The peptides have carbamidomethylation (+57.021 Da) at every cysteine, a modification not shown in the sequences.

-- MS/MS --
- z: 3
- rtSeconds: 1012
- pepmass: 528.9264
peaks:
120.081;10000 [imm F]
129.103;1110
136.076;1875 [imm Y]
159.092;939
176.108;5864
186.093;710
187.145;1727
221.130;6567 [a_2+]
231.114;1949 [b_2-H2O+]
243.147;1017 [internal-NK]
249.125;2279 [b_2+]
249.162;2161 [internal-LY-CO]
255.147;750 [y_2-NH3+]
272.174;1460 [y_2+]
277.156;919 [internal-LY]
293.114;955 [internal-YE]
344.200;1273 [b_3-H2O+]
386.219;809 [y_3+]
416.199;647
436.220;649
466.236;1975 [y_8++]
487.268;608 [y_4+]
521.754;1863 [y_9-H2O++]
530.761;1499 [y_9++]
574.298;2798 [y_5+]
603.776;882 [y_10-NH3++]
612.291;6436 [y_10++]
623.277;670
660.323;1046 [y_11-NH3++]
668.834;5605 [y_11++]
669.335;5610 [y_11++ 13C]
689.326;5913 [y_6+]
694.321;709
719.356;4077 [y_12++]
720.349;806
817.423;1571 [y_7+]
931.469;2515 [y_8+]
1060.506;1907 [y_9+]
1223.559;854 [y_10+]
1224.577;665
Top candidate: FTLYENKDSTNPR
Posterior probability: 0.99
Mass error: -0.4 ppm | Bond coverage: 11 of 12 | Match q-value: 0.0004 | Protein match: DNA-directed RNA polymerase I subunit RPA49 (POLR1E, Q9GZS1) | Position in protein: 41-53 | Species: Homo sapiens | Neutral mass: 1583.757 Da

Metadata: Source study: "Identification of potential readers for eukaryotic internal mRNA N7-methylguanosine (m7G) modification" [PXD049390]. The sample derives from Homo sapiens. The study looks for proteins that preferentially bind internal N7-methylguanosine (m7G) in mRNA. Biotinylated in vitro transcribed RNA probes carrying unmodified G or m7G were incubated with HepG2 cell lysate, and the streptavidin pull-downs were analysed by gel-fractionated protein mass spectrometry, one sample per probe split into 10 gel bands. Proteins were subjected to digestion with trypsin. Note that the instrument was Orbitrap Fusion Lumos.